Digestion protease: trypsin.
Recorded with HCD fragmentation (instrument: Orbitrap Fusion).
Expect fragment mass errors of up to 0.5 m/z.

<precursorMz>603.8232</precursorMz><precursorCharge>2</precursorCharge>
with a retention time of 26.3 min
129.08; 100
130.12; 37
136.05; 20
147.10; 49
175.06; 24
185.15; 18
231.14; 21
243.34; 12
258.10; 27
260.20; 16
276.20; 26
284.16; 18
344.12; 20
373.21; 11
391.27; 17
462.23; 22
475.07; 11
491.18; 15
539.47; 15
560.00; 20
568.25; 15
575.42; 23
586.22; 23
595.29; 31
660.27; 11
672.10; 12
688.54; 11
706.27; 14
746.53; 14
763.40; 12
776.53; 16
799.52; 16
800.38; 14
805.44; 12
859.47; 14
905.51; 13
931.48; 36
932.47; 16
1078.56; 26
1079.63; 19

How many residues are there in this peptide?
Number of residues: 10.

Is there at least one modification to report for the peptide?
No, there is none to report.

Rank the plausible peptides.
KFDQLLGEEK
Est. probability: 99%

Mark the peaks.
129.08 = y1-H2O | 147.10 = y1 | 258.10 = b2-H2O or y2-H2O | 276.20 = y2 or b2 | 373.21 = b3-H2O | 391.27 = b3 | 462.23 = y4 | 491.18 = a4 | 575.42 = y5 | 595.29 = precursor-H2O(2+) | 688.54 = y6 | 931.48 = y8 | 932.47 = y8 M+1 | 1078.56 = y9 | 1079.63 = y9 M+1

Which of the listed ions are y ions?
y1, y4, y5, y6, y8 and y9.

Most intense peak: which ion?
The signal at m/z 129.08 corresponds to y1-H2O, namely the last residue (K), charge 1+ after loss of water.

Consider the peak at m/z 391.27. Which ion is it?
The annotation at m/z 391.27 is b3, which stands for the first 3 residues (KFD), charge 1+.